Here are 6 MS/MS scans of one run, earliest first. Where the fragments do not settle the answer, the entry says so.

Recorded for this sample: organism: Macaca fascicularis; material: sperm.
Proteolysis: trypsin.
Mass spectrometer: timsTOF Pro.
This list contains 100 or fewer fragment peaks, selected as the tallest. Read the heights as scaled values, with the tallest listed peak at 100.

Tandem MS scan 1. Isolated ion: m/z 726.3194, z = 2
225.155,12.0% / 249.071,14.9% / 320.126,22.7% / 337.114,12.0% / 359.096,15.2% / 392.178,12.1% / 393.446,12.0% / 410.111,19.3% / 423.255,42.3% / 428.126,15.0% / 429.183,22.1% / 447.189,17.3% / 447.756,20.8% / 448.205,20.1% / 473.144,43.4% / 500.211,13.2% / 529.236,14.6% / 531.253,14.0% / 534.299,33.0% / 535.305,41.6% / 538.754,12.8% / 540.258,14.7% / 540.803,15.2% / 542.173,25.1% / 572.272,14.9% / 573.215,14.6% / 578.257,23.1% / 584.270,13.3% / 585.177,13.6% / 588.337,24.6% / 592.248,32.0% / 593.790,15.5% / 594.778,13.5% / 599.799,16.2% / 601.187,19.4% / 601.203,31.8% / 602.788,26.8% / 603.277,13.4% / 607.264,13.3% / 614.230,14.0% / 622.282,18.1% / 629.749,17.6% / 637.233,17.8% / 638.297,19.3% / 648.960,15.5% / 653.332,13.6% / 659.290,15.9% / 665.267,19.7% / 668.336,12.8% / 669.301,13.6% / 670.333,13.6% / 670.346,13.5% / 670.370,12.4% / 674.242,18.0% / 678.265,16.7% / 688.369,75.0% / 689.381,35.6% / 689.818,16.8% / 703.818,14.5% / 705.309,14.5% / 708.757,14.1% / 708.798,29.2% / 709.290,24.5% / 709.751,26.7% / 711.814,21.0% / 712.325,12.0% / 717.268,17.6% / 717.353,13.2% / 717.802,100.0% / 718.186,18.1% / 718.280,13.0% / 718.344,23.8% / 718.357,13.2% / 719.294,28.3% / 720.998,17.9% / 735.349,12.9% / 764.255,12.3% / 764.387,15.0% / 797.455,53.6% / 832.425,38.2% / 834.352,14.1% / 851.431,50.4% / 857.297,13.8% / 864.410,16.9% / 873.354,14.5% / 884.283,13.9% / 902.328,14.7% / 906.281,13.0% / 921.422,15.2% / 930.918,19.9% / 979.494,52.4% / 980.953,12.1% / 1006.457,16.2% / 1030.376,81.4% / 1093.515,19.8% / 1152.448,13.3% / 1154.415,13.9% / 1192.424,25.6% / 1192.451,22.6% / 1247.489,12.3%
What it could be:
1) C(cam)SQ(-nh3)NQYHQYLK, 0.30
2) C(cam)SQN(-nh3)QYHQYLK, 0.10
Positional isomers that this scan does not fully resolve.
What each peak is for the leading candidate:
* 423.255 = y3
* 688.369 = y5
* 851.431 = y6
* 979.494 = y7
* 1093.515 = y8
* 602.788 = y9(2+)
* 359.096 = b3
* 473.144 = b4
* 601.203 = b5
* 764.255 = b6
* 1192.451 = b9
* 534.299 = y4-17
* 538.754 = y8-17(2+)
* 884.283 = b7-17
* 717.802 = precursor-17(2+)
* 429.183 = internal-QYH
* 592.248 = internal-YHQY

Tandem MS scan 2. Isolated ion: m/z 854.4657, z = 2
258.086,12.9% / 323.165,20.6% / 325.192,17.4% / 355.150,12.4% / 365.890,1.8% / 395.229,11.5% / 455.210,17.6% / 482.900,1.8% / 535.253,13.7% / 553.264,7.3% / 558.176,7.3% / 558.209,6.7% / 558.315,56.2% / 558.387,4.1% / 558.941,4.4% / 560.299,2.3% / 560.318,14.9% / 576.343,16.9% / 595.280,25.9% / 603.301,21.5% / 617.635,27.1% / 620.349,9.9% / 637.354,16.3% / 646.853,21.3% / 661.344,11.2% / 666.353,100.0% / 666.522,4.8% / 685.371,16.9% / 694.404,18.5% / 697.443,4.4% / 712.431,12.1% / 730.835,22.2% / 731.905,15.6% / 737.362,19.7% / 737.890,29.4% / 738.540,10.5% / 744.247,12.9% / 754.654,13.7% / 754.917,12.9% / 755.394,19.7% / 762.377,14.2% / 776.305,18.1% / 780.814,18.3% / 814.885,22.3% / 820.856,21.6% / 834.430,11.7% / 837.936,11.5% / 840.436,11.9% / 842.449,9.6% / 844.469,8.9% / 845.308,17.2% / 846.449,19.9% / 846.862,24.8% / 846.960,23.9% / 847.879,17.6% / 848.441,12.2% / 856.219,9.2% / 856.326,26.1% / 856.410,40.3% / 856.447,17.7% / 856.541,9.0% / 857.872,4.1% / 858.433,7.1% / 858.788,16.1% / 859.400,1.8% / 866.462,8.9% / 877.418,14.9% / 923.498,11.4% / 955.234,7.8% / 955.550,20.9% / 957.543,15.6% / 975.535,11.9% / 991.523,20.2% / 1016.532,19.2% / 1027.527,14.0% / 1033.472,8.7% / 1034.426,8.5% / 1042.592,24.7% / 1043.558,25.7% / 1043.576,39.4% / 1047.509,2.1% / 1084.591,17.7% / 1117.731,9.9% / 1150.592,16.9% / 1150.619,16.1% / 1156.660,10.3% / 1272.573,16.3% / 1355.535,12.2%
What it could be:
1) LSQSHISLGNIPVQSK, 0.70
What each peak is:
* 558.315 = y5
* 955.550 = y9
* 1042.592 = y10
* 646.853 = y12(2+)
* 553.264 = b5
* 666.353 = b6
* 866.462 = b8
* 923.498 = b9
* 1150.619 = b11
* 737.890 = b14(2+)
* 535.253 = b5-18
* 848.441 = b8-18

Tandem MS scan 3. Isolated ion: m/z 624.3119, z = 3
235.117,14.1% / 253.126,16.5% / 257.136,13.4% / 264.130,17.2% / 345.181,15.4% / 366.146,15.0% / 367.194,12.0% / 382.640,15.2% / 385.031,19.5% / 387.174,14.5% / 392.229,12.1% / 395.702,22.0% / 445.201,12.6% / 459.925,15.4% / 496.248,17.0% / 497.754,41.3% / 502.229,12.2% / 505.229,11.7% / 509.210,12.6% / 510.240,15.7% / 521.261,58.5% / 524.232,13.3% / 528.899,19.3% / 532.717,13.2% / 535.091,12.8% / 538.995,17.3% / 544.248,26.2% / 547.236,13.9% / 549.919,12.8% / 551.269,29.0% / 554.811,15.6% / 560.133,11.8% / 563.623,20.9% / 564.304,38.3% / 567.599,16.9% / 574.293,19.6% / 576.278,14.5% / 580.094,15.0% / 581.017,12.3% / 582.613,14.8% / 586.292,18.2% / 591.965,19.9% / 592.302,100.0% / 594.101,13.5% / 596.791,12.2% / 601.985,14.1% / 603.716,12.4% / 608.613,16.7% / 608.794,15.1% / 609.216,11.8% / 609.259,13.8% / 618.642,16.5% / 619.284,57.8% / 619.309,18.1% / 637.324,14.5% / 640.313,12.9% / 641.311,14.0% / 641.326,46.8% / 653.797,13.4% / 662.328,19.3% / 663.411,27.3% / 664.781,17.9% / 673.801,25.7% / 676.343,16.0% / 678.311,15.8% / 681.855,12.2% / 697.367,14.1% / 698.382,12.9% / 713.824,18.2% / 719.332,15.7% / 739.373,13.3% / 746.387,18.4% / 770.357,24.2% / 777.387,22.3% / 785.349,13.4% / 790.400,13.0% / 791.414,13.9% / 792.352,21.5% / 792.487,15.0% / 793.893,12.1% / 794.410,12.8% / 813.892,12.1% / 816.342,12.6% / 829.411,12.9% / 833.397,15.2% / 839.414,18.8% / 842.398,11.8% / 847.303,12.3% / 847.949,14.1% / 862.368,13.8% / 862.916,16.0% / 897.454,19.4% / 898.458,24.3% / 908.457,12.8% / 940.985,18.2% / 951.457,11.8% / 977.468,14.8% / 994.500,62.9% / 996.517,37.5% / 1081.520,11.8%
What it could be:
1) PPATPGAPTSPAEHNWLK, 0.90
What each peak is:
* 697.367 = y5
* 897.454 = y7
* 994.500 = y8
* 497.754 = y8(2+)
* 640.313 = y11(2+)
* 591.965 = y17(3+)
* 367.194 = b4
* 521.261 = b6
* 592.302 = b7
* 790.400 = b9
* 862.916 = b17(2+)
* 977.468 = y8-17
* 574.293 = b7-18
* 564.304 = a7
* 618.642 = precursor-17(3+)

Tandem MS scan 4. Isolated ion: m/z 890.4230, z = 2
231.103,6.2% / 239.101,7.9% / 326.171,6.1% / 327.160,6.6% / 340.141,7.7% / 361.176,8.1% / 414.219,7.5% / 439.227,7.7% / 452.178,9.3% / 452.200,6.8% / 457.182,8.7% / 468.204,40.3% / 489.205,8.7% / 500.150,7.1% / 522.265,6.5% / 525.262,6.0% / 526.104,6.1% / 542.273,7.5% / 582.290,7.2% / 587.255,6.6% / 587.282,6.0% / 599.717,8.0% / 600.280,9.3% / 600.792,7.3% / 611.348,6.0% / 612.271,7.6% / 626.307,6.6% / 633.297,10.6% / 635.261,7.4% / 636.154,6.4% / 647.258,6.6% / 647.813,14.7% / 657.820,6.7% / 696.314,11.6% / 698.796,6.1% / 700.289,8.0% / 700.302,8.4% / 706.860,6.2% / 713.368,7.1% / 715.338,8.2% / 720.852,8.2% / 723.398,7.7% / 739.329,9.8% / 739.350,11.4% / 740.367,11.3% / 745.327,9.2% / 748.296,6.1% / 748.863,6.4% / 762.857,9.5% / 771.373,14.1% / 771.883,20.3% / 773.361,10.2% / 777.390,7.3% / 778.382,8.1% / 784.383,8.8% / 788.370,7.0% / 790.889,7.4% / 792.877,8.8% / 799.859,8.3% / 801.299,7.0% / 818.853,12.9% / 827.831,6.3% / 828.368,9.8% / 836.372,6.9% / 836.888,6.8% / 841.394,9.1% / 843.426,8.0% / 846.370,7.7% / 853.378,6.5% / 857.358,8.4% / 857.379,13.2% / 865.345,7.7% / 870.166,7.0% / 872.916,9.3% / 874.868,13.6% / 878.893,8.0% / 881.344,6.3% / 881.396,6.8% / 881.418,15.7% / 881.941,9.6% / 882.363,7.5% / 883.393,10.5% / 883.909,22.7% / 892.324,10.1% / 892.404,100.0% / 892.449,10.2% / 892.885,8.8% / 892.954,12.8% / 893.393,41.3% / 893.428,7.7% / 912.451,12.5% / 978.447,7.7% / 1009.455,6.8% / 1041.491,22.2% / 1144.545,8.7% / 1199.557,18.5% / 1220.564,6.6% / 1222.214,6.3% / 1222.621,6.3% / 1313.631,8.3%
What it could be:
1) LYHQLEQETGIQTGY, 0.99
What each peak is:
* 239.101 = y2
* 340.141 = y3
* 468.204 = y4
* 739.350 = y7
* 542.273 = b4
* 784.383 = b6
* 912.451 = b7
* 1041.491 = b8
* 1199.557 = b10
* 600.280 = b10(2+)
* 720.852 = b12(2+)
* 771.373 = b13(2+)
* 978.447 = y9-18
* 1220.564 = y11-18
* 647.813 = b11-18(2+)
* 762.857 = b13-17(2+)
* 790.889 = b14-18(2+)
* 881.418 = precursor-18(2+)

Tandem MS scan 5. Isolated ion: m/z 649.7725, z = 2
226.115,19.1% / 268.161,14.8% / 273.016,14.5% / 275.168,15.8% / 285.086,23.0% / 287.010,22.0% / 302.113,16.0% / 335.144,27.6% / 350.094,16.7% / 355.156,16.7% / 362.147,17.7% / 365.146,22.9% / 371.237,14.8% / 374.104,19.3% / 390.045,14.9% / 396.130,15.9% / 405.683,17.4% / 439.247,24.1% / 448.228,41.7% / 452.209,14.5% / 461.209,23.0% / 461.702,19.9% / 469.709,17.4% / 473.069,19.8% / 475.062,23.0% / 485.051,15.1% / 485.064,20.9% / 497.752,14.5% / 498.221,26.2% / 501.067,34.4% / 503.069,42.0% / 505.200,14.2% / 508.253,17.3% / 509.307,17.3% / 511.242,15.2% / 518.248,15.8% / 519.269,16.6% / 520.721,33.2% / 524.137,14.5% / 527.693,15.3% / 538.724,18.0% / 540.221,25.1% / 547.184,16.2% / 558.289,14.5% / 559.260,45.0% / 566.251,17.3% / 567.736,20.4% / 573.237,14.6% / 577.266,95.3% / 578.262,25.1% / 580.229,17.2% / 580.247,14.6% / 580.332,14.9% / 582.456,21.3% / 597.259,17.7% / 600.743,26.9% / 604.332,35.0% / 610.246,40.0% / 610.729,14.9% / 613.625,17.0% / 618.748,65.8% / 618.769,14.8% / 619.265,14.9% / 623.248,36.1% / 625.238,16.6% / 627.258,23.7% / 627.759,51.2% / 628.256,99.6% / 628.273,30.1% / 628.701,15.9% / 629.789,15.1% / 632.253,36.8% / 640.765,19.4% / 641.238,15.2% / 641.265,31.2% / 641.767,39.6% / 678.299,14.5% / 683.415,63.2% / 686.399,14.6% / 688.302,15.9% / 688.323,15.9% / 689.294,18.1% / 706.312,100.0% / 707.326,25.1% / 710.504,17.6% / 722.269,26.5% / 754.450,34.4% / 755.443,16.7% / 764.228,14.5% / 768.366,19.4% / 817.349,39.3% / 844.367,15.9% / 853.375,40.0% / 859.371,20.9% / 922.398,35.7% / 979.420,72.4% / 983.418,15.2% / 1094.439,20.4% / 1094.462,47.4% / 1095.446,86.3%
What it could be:
1) GFDGS(-h2o)FEELC(cam)R, 0.90
What each peak is:
* 335.144 = y2
* 448.228 = y3
* 577.266 = y4
* 706.312 = y5
* 853.375 = y6
* 922.398 = y7
* 461.702 = y7(2+)
* 979.420 = y8
* 1094.439 = y9
* 722.269 = b7
* 559.260 = y4-18
* 688.302 = y5-18
* 689.294 = y5-17
* 538.724 = y9-18(2+)
* 302.113 = b3-18
* 640.765 = precursor-18(2+)
* 641.265 = precursor-17(2+)
* 641.767 = precursor-17(2+)+i

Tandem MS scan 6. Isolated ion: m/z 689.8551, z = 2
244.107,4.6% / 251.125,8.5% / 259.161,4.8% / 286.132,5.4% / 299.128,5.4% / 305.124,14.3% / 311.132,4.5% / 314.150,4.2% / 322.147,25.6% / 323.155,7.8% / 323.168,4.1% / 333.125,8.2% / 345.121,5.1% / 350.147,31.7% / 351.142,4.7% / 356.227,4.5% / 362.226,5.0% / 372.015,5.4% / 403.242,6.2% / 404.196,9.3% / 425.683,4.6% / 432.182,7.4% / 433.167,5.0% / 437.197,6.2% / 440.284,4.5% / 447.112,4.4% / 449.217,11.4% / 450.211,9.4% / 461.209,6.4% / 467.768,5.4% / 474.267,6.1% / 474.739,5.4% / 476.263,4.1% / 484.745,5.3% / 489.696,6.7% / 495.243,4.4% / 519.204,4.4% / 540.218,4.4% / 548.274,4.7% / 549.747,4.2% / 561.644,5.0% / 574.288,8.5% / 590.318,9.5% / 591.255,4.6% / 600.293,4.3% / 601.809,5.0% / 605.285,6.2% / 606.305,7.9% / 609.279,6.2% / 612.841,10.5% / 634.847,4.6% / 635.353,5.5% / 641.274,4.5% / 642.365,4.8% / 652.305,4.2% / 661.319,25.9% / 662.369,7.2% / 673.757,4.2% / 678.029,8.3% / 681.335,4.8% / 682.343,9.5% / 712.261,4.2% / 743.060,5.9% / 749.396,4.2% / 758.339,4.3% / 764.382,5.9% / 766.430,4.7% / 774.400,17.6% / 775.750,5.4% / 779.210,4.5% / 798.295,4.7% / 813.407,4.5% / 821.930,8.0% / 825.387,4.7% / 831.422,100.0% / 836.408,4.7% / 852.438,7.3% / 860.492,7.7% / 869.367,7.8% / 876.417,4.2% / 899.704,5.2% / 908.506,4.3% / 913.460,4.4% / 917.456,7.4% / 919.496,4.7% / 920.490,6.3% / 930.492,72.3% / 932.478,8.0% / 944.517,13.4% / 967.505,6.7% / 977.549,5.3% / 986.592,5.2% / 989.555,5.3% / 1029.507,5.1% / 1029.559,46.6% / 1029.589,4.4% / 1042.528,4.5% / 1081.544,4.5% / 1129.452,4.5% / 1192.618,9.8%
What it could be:
1) WYVVGLSGN(deam)AVGR, 0.85
What each peak is:
* 574.288 = y6
* 661.319 = y7
* 774.400 = y8
* 831.422 = y9
* 930.492 = y10
* 1029.559 = y11
* 1192.618 = y12
* 350.147 = b2
* 449.217 = b3
* 548.274 = b4
* 813.407 = y9-18
* 913.460 = y10-17
* 322.147 = a2
* 681.335 = precursor-17(2+)